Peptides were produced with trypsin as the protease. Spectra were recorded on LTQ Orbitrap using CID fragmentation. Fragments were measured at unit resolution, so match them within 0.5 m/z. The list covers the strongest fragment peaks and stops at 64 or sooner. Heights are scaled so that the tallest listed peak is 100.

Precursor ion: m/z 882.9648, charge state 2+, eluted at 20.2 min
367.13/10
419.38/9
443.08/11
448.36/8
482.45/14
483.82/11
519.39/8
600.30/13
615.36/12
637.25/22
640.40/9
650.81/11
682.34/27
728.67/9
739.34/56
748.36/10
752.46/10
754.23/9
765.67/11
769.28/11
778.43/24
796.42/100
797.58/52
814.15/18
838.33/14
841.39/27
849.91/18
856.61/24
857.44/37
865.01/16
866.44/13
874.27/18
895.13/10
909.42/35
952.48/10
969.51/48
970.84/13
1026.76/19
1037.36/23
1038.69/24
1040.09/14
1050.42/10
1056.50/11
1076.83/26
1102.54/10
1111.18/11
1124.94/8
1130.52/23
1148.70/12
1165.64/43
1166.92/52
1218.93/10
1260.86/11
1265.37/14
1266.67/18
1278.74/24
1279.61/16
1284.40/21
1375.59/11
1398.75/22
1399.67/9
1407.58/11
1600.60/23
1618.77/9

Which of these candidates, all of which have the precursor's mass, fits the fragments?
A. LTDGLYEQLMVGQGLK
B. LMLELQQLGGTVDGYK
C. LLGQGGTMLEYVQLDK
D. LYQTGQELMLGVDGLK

Select B (LMLELQQLGGTVDGYK). Matching b and y ions: 3 for A, 18 for B, 2 for C and 1 for D.

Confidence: 0.99
Fragment annotation:
367.13 y3
682.34 y6
739.34 y7
796.42 y8
909.42 y9
519.39 y10 2+
1165.64 y11
1278.74 y12
1407.58 y13
600.30 b5
856.61 b7
969.51 b8
1398.75 b13
1618.77 b15
778.43 y8-H2O
952.48 b8-NH3
1266.67 b12-NH3
874.27 precursor-H2O 2+
797.58 y8 isotope
1279.61 y12 isotope
1399.67 b13 isotope